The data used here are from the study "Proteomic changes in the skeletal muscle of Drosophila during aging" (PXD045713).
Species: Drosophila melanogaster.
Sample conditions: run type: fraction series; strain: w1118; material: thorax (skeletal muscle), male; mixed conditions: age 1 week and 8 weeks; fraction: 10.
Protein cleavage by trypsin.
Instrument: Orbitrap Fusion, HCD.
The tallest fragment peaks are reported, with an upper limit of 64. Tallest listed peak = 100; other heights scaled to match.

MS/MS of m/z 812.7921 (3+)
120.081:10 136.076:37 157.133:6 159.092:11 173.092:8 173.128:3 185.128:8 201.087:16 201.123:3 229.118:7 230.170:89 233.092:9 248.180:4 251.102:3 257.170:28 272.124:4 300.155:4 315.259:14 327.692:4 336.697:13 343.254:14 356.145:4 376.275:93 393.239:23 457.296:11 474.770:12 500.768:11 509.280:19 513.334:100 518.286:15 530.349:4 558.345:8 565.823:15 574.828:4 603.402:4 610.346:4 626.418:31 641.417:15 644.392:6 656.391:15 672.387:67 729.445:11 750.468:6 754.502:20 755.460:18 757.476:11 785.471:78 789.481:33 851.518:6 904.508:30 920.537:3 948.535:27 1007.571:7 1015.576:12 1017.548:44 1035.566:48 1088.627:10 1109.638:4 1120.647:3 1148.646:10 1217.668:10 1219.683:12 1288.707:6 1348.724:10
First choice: [TMT6plex]-INTNLYSLAEALDYLHK[TMT6plex], 99%
Theoretical neutral mass: 2435.3466 Da
Share of listed intensity explained: 78%
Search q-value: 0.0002
Source protein: 28S rRNA (cytosine-C(5))-methyltransferase (Nsun5, Q9VDZ4)
Protein positions: 133-149
Precursor neutral mass: 2435.354 Da
Order taken from the database: A11-L12
Explained peaks:
120.081 10 ?
136.076 37 immonium Y
157.133 6 internal-LA-CO
159.092 11 ?
173.092 8 internal-AE-CO
173.128 3 internal-SL-CO
185.128 8 internal-LA
201.087 16 internal-AE
201.123 3 internal-SL
229.118 7 internal-LD
230.170 89 tag ion
233.092 9 internal-YS-H2O
248.180 4 ?
251.102 3 internal-YS
257.170 28 y2^2
272.124 4 internal-AEA
300.155 4 internal-ALD
315.259 14 a1
327.692 4 ?
336.697 13 ?
343.254 14 b1
356.145 4 ?
376.275 93 y1
393.239 23 ?
457.296 11 b2
474.770 12 ?
500.768 11 ?
509.280 19 ?
513.334 100 y2
518.286 15 ?
530.349 4 a3
558.345 8 b3
565.823 15 ?
574.828 4 ?
603.402 4 ?
610.346 4 ?
626.418 31 y3
641.417 15 ?
644.392 6 a4
656.391 15 ?
672.387 67 b4
729.445 11 ?
750.468 6 ?
754.502 20 ?
755.460 18 ?
757.476 11 a5
785.471 78 b5
789.481 33 y4
851.518 6 ?
904.508 30 y5
920.537 3 a6
948.535 27 b6
1007.571 7 a7
1015.576 12 ?
1017.548 44 b7-H2O
1035.566 48 b7
1088.627 10 y7
1109.638 4 ?
1120.647 3 a8
1148.646 10 b8
1217.668 10 y8
1219.683 12 b9
1288.707 6 y9
1348.724 10 b10